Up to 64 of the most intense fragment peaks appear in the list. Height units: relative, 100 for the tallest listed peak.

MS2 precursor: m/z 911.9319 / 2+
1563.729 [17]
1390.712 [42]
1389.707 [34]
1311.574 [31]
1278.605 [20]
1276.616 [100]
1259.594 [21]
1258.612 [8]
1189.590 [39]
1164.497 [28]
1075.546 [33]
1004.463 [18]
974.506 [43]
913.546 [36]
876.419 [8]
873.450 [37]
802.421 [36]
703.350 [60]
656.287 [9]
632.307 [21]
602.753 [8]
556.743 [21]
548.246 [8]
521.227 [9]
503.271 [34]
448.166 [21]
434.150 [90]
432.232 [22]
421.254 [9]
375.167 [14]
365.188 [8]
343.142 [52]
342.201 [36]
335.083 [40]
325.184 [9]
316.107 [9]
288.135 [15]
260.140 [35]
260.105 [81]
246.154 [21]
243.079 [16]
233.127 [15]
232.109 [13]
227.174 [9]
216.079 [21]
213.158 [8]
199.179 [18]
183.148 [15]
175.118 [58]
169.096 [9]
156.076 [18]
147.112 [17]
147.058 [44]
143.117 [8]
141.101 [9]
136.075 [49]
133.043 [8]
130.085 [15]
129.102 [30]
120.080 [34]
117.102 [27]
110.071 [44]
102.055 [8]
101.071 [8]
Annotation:
ion	m/z
y12	1276.616
b3	434.150
y6	703.350
y1	175.118
y9	974.506
y13 M+1	1390.712
y11	1189.590
y8	873.450
y7	802.421
y13	1389.707
y4	503.271
y10	1075.546
y3	432.232
y12-17	1259.594
y2	246.154
y5	632.307
y12-18	1258.612
imm E	102.055
imm C(cam)	133.043
Possible peptides: {"[+43.0058]-VC[+57.0215]MLSNTTAVAEAWAR": 0.99}
Modifications: carbamylation on the N-terminus and carbamidomethylation on C2
Molecular formula: C76H123N23O25S2
Calculated monoisotopic mass: 1821.8502 Da
Error: -0.5 ppm
Bond coverage: 13 of 15
From protein: Tubulin alpha-1C chain (TUBA1C, Q9BQE3)
Residues whose order the peaks leave open: V1-M3

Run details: The biological source of the sample is Homo sapiens. Experimental condition: run type: fraction series; strain: MHCC97H; material: cells; health: hepatocellular carcinoma; method: Q Exactive, data-dependent LC-MS/MS. Frag. method: HCD.